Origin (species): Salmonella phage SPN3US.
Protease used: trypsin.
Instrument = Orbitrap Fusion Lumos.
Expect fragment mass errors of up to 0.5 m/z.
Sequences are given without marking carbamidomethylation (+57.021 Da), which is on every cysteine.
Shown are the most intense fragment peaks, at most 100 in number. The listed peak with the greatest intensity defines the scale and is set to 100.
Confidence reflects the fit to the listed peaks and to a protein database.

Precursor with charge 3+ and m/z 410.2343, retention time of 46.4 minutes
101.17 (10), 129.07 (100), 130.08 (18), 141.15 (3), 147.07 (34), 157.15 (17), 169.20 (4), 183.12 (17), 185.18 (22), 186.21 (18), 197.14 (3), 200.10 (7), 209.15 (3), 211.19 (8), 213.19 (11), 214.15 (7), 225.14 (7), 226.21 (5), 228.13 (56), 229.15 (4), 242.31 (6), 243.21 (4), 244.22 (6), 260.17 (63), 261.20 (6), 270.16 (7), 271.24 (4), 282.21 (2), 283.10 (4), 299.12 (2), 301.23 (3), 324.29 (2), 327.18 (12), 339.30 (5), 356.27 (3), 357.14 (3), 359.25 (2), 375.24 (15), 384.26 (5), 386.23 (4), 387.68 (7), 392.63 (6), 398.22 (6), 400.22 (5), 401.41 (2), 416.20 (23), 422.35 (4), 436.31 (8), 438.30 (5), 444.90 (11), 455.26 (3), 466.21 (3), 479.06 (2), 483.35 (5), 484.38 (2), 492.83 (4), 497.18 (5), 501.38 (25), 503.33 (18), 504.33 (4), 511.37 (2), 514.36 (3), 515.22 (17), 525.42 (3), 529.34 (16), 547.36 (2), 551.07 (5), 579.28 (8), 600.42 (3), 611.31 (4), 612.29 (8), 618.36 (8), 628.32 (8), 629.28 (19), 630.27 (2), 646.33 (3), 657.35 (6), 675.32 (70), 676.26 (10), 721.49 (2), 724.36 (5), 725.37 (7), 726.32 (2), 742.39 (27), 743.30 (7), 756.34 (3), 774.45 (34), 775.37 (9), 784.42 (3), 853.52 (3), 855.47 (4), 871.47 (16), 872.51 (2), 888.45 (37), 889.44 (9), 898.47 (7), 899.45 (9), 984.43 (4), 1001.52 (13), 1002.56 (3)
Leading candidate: AGVLNVGDKDLK
Match confidence: almost certain, 99%
Modifications: none; Formula: C53H93N15O18; Calculated monoisotopic mass: 1227.6823 Da; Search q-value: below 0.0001; Observed mass: 1227.681 Da
Explained peaks: b(2) (129.07); y(1) (147.07); a(3) (200.10); b(3) (228.13); y(2) (260.17); y(3) (375.24); y(7)++ (387.68); y(8)++ (444.90); b(5) (455.26); y(9)++ (501.38); y(4) (503.33); y(4) M+1 (504.33); y(11)++ (579.28); b(7) (611.31); y(5) (618.36); y(6) (675.32); y(6) M+1 (676.26); y(7) (774.45); y(7) M+1 (775.37); y(8)-NH3 (871.47); y(8)-NH3 M+1 (872.51); y(8) (888.45); y(8) M+1 (889.44); y(9) (1001.52); y(9) M+1 (1002.56)